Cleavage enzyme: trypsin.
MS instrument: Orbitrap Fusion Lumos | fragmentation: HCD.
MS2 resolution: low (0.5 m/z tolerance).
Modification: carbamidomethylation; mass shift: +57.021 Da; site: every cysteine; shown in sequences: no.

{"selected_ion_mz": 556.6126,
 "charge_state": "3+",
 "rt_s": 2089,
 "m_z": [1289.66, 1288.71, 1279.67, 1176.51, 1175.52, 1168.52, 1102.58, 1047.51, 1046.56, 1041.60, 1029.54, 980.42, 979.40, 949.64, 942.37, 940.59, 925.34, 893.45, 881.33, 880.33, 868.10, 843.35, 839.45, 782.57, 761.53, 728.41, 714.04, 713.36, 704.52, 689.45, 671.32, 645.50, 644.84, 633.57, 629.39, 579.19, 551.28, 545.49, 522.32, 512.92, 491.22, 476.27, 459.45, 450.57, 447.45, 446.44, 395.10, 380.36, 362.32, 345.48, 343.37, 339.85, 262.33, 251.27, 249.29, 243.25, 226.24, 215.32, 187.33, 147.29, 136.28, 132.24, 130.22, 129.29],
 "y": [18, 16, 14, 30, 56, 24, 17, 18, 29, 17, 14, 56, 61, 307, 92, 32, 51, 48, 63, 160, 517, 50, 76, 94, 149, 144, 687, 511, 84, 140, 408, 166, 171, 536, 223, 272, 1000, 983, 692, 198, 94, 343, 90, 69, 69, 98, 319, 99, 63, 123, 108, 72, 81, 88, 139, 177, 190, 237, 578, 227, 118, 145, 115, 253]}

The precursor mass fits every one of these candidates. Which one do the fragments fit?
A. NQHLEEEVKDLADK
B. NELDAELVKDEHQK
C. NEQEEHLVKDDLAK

NQHLEEEVKDLADK, labeled A. In terms of matched b and y ions, the counts are 17 for A, 3 for B and 9 for C.

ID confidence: 0.99
Assignments: 129.29 = y1-H2O | 147.29 = y1 | 215.32 = a2 | 226.24 = b2-NH3 | 243.25 = b2 | 262.33 = y2 | 345.48 = y6++ | 362.32 = b3-H2O | 380.36 = b3 | 395.10 = y7++ | 446.44 = y4 | 450.57 = y8-H2O++ | 459.45 = y8++ | 476.27 = y12+++ or b4-NH3 | 545.49 = b9-H2O++ | 644.84 = y11++ | 689.45 = y6 | 713.36 = y12++ | 761.53 = b13++ | 880.33 = b7 | 881.33 = b7 isotope | 979.40 = b8 | 1046.56 = y9 | 1047.51 = y9 isotope | 1175.52 = y10 | 1176.51 = y10 isotope | 1288.71 = y11